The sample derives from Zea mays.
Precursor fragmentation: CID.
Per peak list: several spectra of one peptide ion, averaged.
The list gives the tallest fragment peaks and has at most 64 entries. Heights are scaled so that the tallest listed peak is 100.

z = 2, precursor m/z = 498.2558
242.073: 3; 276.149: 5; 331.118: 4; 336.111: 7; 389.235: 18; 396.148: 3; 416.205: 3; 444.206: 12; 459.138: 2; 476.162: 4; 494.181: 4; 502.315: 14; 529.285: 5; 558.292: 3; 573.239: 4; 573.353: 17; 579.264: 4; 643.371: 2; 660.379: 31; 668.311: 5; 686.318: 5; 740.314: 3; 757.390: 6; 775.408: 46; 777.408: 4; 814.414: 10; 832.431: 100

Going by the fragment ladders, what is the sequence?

Given a precursor m/z of 498.2558 and a charge of 2+, the neutral mass equals 994.497 Da.

Reading the y ions from the C-terminus, with water plus a proton (19.018) as the start:
y2 276.149: +257.131 = perhaps A + W, or E + K, or R + T (order unknown)
y3 389.235: +113.086 = L/I
y4 502.315: +113.080 = L/I
y5 573.353: +71.038 = A
y6 660.379: +87.026 = S
y7 775.408: +115.029 = D
y8 832.431: +57.023 = G
The gap from the last y ion to the whole peptide (MH+) is 163.07, which corresponds to Y

b ladder, starting at 1.007 for a proton, read from the N-terminus:
b ion 336.111: +335.104 = residues not identified by this step
b ion 494.181: +158.070 = perhaps A + S, or G + T (order unknown)

Together the steps give YGDSALL[gap 257.131], with each open stretch written as its mass. Any L could be I.

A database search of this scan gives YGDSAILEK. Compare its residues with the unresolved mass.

257.131 = EK (calculated 257.138)
Whole peptide: calculated 994.497 Da, measured 994.497.

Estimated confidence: high
Peaks accounted for:
| m/z | ion |
|---|---|
| 832.431 | y8 |
| 775.408 | y7 |
| 660.379 | y6 |
| 389.235 | y3 |
| 573.353 | y5 |
| 502.315 | y4 |
| 814.414 | y8-H2O |
| 336.111 | b3 |
| 757.390 | y7-H2O |
| 276.149 | y2 |
| 494.181 | b5 |
| 331.118 | internal GDSA |
| 476.162 | b5-H2O |